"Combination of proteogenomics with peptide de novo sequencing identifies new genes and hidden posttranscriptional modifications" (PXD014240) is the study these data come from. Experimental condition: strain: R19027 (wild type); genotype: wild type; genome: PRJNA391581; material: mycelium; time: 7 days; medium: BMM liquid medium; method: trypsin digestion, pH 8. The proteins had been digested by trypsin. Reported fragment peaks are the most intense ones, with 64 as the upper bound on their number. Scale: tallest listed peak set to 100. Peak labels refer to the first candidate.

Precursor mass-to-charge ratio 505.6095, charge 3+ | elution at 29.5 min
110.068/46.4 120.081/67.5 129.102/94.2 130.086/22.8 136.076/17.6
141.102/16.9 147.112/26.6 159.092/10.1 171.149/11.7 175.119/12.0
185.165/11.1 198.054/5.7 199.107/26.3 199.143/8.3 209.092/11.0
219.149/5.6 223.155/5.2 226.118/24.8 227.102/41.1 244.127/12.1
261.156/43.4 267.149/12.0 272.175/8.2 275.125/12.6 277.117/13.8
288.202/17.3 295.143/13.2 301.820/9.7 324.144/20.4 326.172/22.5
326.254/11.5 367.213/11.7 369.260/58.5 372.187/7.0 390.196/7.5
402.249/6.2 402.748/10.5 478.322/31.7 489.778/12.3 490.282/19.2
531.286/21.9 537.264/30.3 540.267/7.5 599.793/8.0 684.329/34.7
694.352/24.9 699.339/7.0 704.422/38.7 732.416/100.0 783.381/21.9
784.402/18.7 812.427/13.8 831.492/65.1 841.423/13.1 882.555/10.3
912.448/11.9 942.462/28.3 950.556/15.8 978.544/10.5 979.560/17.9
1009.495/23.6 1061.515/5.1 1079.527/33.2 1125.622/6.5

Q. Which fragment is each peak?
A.
- 110.068: Imm-H
- 120.081: Imm-F
- 129.102: y(1)-H2O
- 130.086: y(1)-NH3
- 147.112: y(1)
- 185.165: a(2)
- 199.107: int PE-CO
- 209.092: int PE-H2O
- 227.102: int PE
- 244.127: y(2)-NH3
- 261.156: y(2)
- 267.149: int FF-CO
- 277.117: int FE
- 295.143: int FF
- 326.172: int PEV
- 369.260: b(3)
- 372.187: y(3)-H2O
- 390.196: y(3)
- 489.778: b(8)^2
- 537.264: y(4)
- 684.329: y(5)
- 704.422: a(6)
- 732.416: b(6)
- 831.492: b(7)
- 912.448: y(7)
- 950.556: a(8)
- 978.544: b(8)
- 1009.495: y(8)
- 1125.622: b(9)

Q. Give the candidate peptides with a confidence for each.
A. VLRHPEVFFENK
Estimated probability: 99%